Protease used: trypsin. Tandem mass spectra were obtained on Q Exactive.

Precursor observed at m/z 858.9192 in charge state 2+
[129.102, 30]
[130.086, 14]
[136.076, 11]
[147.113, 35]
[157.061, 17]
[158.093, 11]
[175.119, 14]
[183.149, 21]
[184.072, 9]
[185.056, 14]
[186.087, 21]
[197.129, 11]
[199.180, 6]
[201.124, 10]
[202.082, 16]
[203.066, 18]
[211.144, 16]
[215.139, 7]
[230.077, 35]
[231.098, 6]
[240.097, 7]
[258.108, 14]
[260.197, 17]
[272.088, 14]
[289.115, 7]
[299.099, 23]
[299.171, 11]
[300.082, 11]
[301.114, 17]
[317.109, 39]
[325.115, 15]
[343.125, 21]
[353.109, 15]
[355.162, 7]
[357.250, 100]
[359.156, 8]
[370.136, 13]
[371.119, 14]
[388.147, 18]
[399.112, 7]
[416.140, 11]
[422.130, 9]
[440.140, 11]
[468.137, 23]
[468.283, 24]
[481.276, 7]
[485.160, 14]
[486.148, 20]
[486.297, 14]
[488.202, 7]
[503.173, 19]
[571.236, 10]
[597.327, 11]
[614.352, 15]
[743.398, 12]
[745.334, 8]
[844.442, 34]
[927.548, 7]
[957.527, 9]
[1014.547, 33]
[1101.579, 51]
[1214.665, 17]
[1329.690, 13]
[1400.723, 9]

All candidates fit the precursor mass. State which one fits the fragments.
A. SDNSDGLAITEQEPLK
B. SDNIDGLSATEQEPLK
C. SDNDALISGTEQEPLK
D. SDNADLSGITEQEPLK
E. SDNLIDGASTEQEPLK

The answer is D. The counts of b and y ions that match are 11 for A, 10 for B, 13 for C, 17 for D and 10 for E.

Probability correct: 99%
Peaks accounted for: 357.250 -> y3, 1101.579 -> y10, 317.109 -> b3, 230.077 -> internal-DN, 147.113 -> y1, 844.442 -> y7, 1014.547 -> y9, 129.102 -> y1-H2O, 468.283 -> y4-H2O, 299.099 -> b3-H2O, 186.087 -> internal-NA, 183.149 -> internal-PL-CO, 486.148 -> b5-NH3, 503.173 -> b5, 203.066 -> b2, 388.147 -> b4, 301.114 -> internal-DNA, 1214.665 -> y11, 260.197 -> y2, 211.144 -> internal-PL, 202.082 -> internal-DN-CO, 614.352 -> y5, 258.108 -> internal-EQ, 130.086 -> y1-NH3, 485.160 -> b5-H2O, 185.056 -> b2-H2O, 486.297 -> y4, 371.119 -> b4-NH3, 1329.690 -> y12, 370.136 -> b4-H2O, 743.398 -> y6, 197.129 -> internal-IT-H2O, 597.327 -> y5-NH3, 300.082 -> b3-NH3, 416.140 -> internal-DNAD, 158.093 -> internal-NA-CO, 201.124 -> internal-LS, 957.527 -> y8, 1400.723 -> y13, 359.156 -> internal-TEQ, 240.097 -> internal-EQ-H2O, 289.115 -> a3, 488.202 -> internal-TEQE, 215.139 -> internal-IT, 355.162 -> internal-QEP, 231.098 -> internal-TE